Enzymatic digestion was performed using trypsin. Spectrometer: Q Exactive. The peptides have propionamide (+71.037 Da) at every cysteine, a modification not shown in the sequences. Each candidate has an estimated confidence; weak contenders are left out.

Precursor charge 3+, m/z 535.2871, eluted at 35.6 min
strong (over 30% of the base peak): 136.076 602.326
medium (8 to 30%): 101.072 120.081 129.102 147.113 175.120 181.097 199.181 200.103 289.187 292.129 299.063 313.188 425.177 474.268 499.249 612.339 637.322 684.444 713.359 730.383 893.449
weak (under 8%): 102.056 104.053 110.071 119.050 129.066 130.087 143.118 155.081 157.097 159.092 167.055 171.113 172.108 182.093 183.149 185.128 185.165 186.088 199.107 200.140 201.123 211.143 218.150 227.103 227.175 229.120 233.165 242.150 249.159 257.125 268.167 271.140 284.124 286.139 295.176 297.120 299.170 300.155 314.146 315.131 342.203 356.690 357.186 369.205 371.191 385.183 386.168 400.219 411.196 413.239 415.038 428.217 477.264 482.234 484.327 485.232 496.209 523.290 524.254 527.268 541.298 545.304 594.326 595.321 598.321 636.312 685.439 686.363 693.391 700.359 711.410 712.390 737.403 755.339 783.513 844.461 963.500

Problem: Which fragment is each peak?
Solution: {"147.11": "y(1) +K", "218.15": "y(2) +A", "289.19": "y(3) +A", "474.27": "y(5) +GQ", "545.30": "y(6) +A", "602.33": "y(7) +G", "730.38": "y(8) +Q", "893.45": "y(9) +Y", "200.10": "b(2) +QA", "313.19": "b(3) +I", "541.30": "b(5) +ID", "612.34": "b(6) +A", "711.41": "b(7) +V", "129.10": "y(1)-H2O", "130.09": "y(1)-NH3", "200.14": "y(2)-H2O", "201.12": "y(2)-NH3", "400.22": "y(4)-NH3", "713.36": "y(8)-NH3", "357.19": "y(8)-NH3++", "182.09": "b(2)-H2O", "295.18": "b(3)-H2O", "523.29": "b(5)-H2O", "594.33": "b(6)-H2O", "693.39": "b(7)-H2O", "101.07": "a(1)", "172.11": "a(2)", "129.07": "int(GA)", "143.12": "int(AV-CO)", "171.11": "int(AV)", "185.13": "int(AI)", "186.09": "int(QG)", "199.18": "int(II-CO)", "227.18": "int(II)", "229.12": "int(ID)", "257.13": "int(QGA)", "271.14": "int(QAA)", "286.14": "int(DAV)", "292.13": "int(YQ)", "300.16": "int(IDA)", "314.15": "int(QGAG)", "342.20": "int(IID)", "413.24": "int(AIID)", "136.08": "immonium Y"}

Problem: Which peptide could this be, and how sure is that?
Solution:
#1 QAIIDAVYQGAGQAAK (0.99)